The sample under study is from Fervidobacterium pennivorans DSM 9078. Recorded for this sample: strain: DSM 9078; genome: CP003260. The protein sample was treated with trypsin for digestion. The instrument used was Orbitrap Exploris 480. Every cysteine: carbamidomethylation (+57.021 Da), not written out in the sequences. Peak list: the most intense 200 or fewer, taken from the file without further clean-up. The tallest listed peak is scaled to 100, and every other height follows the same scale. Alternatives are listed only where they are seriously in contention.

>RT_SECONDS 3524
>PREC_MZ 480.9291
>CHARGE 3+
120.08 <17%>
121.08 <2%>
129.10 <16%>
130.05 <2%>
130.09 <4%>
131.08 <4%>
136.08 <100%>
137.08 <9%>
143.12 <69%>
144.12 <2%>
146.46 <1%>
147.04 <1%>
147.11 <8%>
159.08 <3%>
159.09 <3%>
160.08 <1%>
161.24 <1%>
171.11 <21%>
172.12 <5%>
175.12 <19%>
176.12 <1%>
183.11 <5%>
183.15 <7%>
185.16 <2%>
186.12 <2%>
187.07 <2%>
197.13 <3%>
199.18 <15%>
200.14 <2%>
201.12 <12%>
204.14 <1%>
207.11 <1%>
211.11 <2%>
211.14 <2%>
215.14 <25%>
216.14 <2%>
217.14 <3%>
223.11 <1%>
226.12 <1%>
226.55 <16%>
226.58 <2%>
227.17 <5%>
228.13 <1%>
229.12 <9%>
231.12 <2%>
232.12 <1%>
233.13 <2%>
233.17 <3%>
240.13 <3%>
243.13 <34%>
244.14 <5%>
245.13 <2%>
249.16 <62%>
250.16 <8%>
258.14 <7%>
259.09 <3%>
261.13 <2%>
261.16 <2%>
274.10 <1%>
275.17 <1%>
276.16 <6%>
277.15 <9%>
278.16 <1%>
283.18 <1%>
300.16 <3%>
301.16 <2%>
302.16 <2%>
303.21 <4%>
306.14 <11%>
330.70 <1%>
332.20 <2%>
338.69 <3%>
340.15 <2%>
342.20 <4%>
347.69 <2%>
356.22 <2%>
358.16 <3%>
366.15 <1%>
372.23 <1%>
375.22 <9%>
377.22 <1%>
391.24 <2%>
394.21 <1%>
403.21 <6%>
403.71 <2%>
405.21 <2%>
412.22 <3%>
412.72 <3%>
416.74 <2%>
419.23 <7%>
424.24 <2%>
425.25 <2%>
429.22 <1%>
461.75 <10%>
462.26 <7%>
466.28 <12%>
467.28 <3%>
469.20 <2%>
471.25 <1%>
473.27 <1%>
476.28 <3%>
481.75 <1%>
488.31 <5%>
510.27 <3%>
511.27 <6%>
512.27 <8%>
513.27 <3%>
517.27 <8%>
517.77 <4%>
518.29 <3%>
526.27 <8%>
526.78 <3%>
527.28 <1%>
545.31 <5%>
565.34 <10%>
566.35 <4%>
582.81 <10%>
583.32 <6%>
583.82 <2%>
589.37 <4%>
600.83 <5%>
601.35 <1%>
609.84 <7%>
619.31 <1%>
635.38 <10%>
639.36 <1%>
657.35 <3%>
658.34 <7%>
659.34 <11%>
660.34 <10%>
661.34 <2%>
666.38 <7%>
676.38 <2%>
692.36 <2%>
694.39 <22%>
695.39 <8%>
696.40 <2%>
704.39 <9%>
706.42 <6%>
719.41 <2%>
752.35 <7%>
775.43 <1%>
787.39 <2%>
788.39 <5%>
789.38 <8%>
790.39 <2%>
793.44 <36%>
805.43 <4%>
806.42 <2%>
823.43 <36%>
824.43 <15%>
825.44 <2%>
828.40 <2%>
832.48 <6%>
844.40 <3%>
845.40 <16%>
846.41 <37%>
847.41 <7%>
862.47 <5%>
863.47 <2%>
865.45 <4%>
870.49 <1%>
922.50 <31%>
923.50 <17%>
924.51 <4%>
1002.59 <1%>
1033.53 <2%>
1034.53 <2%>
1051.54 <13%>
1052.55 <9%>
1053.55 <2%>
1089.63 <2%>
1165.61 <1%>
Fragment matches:
- 136.08: imm(Y)
- 249.16: a2
- 823.43: y6
- 922.50: y7
- 694.39: y5
- 175.12: y1
- 923.50: y7 iso1
- 824.43: y6 iso1
- 1051.54: y8
- 466.28: y3
- 565.34: y4
- 461.75: y7 2+
- 582.81: y9 2+
- 277.15: b2
- 1052.55: y8 iso1
- 137.08: imm(Y) iso1
- 695.39: y5 iso1
- 250.16: a2 iso1
- 526.27: y8 2+
- 517.27: y8-H2O 2+
- 462.26: y7 2+ iso1
- 583.32: y9 2+ iso1
- 403.21: y6-H2O 2+
- 805.43: y6-H2O
- 517.77: y8-H2O 2+ iso1
- 303.21: y2
- 342.20: internal LEV
- 924.51: y7 iso2
- 566.35: y4 iso1
- 412.22: y6 2+
- 526.78: y8 2+ iso1
- 358.16: internal EVE
- 412.72: y6 2+ iso1
- 338.69: y5-H2O 2+
- 1053.55: y8 iso2
- 696.40: y5 iso2
- 340.15: internal EVE-H2O
- 1033.53: y8-H2O
- 583.82: y9 2+ iso2
- 676.38: y5-H2O
- 356.22: internal ILE
- 347.69: y5 2+
- 391.24: internal VYK
- 403.71: y6-H2O 2+ iso1
- 1034.53: y8-H2O iso1
- 825.44: y6 iso2
- 527.28: y8 2+ iso2
- 278.16: b2 iso1
- 639.36: y10 2+
- 372.23: b3-H2O
- 176.12: y1 iso1
- 283.18: y4 2+
Leading candidate: YILEVEEVYKR
Match probability: 99%
Precursor error: -0.4 ppm; Matched intensity: 42%; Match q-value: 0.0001; Taxon: Fervidobacterium pennivorans; Measured neutral mass: 1439.765 Da; Residues the ladder does not order: none